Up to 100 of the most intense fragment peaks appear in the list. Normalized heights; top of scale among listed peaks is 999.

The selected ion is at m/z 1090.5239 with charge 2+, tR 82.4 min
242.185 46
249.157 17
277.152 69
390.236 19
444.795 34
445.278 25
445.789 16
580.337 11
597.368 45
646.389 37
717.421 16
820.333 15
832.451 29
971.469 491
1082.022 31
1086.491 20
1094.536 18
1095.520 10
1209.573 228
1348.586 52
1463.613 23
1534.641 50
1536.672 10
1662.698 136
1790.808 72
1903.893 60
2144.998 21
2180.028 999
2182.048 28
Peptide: LYLKQADFDDPRMFTSSF-[Amidated] - 0.90
Modified residues: amidation on the C-terminus
Chemical formula: C100H146N24O29S
Error: -3.5 ppm
Explained intensity: 92%
Bonds covered: 8 of 17
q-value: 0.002
From protein: Neuropeptide-like protein 7 (nlp-7, Q19569)
Position in protein: 23-40
Precursor neutral mass: 2179.033 Da
Order not fixed by the main ion series: L1-Y2, F8-D9, P11-F18
Labelled peaks:
mz,ion
242.19,int LK
249.16,a2
277.15,b2
390.24,b3
646.39,b5
717.42,b6
832.45,b7
971.47,y8
1082.02,p-NH3^2+
1086.49,y9
1094.54,b9
1209.57,b10
1348.59,y11
1463.61,y12
1534.64,y13
1662.70,y14
1790.81,y15
1903.89,y16
2180.03,p

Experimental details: Source organism: Caenorhabditis elegans. The study asks how activating the endoplasmic reticulum unfolded protein response in glia signals to peripheral tissues in C. elegans, and which neuropeptides are involved. Endogenous neuropeptides were profiled in day 2 adult worms from different strains, with ten replicates per strain, alongside genetic screens that pointed to FLP-17. The peptides were analyzed without enzymatic digestion. Acquisition was done on Q Exactive.